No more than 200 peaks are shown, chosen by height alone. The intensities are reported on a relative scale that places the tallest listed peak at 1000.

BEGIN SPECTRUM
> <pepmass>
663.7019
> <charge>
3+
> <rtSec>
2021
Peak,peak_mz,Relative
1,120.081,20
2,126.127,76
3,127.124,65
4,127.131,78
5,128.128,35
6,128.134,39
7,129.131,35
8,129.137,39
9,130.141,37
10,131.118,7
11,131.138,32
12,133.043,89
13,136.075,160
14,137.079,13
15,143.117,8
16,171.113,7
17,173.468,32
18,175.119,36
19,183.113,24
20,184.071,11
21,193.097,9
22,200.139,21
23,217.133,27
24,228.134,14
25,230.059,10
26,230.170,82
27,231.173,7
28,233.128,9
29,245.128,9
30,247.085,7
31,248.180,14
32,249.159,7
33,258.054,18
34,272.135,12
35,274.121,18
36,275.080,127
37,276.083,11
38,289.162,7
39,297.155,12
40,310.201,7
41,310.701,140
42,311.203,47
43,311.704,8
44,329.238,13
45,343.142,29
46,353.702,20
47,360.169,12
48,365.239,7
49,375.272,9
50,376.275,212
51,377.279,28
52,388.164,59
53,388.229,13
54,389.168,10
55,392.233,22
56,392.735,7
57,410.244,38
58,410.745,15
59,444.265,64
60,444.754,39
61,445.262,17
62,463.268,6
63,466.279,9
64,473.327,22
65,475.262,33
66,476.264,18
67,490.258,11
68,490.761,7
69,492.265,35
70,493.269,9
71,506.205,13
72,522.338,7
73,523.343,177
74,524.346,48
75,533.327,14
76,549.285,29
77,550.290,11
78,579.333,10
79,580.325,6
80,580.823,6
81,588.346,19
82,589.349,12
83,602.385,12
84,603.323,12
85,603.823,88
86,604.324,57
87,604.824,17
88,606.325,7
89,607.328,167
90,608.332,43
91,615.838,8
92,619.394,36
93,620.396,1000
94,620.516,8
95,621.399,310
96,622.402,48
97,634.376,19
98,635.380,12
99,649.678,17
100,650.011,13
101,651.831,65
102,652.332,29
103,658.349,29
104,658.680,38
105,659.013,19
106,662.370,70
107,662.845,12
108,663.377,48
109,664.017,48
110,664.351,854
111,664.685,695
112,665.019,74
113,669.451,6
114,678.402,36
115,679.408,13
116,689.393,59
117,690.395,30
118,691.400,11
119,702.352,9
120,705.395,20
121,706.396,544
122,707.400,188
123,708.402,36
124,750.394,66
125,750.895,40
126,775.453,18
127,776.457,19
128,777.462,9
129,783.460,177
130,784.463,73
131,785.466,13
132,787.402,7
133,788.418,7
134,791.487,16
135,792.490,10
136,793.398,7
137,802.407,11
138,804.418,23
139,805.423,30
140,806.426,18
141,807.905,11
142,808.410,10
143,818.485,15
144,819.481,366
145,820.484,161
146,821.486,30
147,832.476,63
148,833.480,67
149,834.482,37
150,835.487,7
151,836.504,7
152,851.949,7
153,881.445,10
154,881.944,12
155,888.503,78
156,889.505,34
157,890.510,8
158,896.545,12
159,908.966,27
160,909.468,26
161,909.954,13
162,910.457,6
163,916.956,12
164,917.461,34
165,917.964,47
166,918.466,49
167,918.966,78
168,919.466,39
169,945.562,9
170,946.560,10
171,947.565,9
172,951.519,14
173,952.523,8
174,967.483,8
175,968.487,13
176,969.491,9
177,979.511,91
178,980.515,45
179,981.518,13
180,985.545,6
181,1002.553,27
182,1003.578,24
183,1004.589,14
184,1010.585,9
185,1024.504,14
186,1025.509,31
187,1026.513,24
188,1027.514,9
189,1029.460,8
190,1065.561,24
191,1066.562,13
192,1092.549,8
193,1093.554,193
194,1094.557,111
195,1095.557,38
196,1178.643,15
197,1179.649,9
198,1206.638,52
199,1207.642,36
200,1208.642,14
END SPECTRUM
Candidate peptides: {"[TMT6plex]-VDYVIC[Carbamidomethyl]NLYPFK[TMT6plex]": 0.99}
PTMs: a TMT 6/10/11-plex tag on the N-terminus, carbamidomethylation on C6 and a TMT 6/10/11-plex tag on K12; Elemental formula: C89[13C]8H147N17[15N]2O23S; Monoisotopic mass: 1988.0847 Da; Precursor mass error: -0.4 ppm; Share of listed intensity explained: 58%; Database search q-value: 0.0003; Source protein: Putative bifunctional purine biosynthesis protein (CTHT_0057880, G0SCN7); Position in protein: 96-107; Species: Chaetomium thermophilum; Neutral mass: 1988.084 Da
Peak labels: 620.396 (y_3); 706.396 (b_4); 819.481 (b_5); 621.399 (y_3 M+1); 376.275 (y_1); 1093.554 (b_7); 707.400 (b_4 M+1); 523.343 (y_2); 783.460 (y_4); 607.328 (b_3); 820.484 (b_5 M+1); 136.075 (Imm-Y); 310.701 (y_3++); 275.080 (internal C[Carbamidomethyl]N); 1094.557 (b_7 M+1); 979.511 (b_6); 133.043 (Imm-C(cam)); 230.170 (whole tag); 127.131 (tag reporter); 126.127 (tag reporter); 784.463 (y_4 M+1); 127.124 (tag reporter); 444.265 (b_2); 388.164 (internal IC[Carbamidomethyl]N); 1206.638 (b_8); 524.346 (y_2 M+1); 622.402 (y_3 M+2); 311.203 (y_3++ M+1); 980.515 (b_6 M+1); 608.332 (b_3 M+1); 129.137 (tag reporter); 128.134 (tag reporter); 1095.557 (b_7 M+2); 130.141 (tag reporter); 1207.642 (b_8 M+1); 678.402 (a_4); 708.402 (b_4 M+2); 129.131 (tag reporter); 128.128 (tag reporter); 131.138 (tag reporter); 821.486 (b_5 M+2); 377.279 (y_1 M+1); 217.133 (internal PF-CO); 1065.561 (a_7); 392.233 (y_4++); 200.139 (internal NL-CO); 120.081 (Imm-F); 274.121 (internal IC[Carbamidomethyl]); 791.487 (a_5); 1178.643 (a_8); 951.519 (a_6); 228.134 (internal NL); 1208.642 (b_8 M+2); 785.466 (y_4 M+2); 981.518 (b_6 M+2); 329.238 (b_1); 679.408 (a_4 M+1); 1066.562 (a_7 M+1); 137.079 (Imm-Y M+1); 602.385 (y_3-H2O); 896.545 (y_5); 276.083 (internal C[Carbamidomethyl]N M+1); 579.333 (a_3); 792.490 (a_5 M+1); 389.168 (internal IC[Carbamidomethyl]N M+1); 1010.585 (y_6); 1179.649 (a_8 M+1); 245.128 (internal PF); 311.704 (y_3++ M+2); 952.523 (a_6 M+1); 247.085 (internal C[Carbamidomethyl]N-CO); 392.735 (y_4++ M+1); 231.173 (whole tag M+1)

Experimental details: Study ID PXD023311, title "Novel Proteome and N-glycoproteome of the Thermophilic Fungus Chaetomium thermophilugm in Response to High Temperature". Derived from Thermochaetoides thermophila. Experimental condition: strain: CGMCC 3.17990; material: mycelium; medium: CCM medium; time: 3 days growth; temperature: 30, 50 and 55 °C mixed in one TMT set; fraction: 8. For digestion, trypsin was used. The measurements used Q Exactive Plus as the mass spectrometer and HCD for fragmentation.